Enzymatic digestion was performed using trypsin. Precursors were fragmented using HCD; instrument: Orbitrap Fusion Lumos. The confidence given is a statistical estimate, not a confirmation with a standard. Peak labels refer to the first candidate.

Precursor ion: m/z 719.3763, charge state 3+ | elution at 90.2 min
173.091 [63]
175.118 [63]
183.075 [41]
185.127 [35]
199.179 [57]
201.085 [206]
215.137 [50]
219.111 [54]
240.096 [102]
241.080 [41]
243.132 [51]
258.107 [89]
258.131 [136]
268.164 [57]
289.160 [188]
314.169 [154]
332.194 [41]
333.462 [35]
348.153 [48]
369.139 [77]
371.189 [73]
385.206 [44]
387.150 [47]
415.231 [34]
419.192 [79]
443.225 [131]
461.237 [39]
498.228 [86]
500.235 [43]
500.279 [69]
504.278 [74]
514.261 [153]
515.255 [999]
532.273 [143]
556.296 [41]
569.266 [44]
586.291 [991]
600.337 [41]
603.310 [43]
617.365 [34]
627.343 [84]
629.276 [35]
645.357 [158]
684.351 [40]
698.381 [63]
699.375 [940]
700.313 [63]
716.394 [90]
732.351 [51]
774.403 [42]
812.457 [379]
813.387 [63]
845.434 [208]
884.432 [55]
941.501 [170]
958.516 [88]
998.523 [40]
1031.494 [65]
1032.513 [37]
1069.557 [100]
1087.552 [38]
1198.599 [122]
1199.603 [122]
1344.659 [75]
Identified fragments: 175.118 y1+ +R | 289.160 y2+ +N | 515.255 y4+ +PE | 258.131 y4++ | 586.291 y5+ +A | 699.375 y6+ +I | 812.457 y7+ +L | 941.501 y8+ +E | 1069.557 y9+ +Q | 1198.599 y10+ +E | 201.085 b2+ +EA | 314.169 b3+ +I | 461.237 b4+ +F | 532.273 b5+ +A | 645.357 b6+ +L | 716.394 b7+ +A | 845.434 b8+ +Q(+0.98) | 958.516 b9+ +I | 1087.552 b10+ +E | 1344.659 b12+ +QE | 498.228 y4-NH3+ | 569.266 y5-NH3+ | 183.075 b2-H2O+ | 443.225 b4-H2O+ | 514.261 b5-H2O+ | 627.343 b6-H2O+ | 698.381 b7-H2O+ | 173.091 a2+ | 504.278 a5+ | 617.365 a6+ | 185.127 internal AI | 215.137 internal Q(+0.98)I-CO | 219.111 internal FA | 240.096 internal EQ-H2O | 243.132 internal Q(+0.98)I | 258.107 internal EQ | 332.194 internal AIF | 369.139 internal EQE-H2O | 371.189 internal IEQ | 385.206 internal ALAQ(+0.98) | 387.150 internal EQE | 500.235 internal Q(+0.98)IEQ | 1199.603 y10+ isotope
Candidate sequences:
1. EAIFALAQ(+0.98)IEQELIAPENR, confident, 99%
PTMs: deamidation on Q8
Precursor mass error: -4.2 ppm
Explained intensity: 87%
Cleavages seen: 16 of 18
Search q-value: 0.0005
Observed mass: 2155.107 Da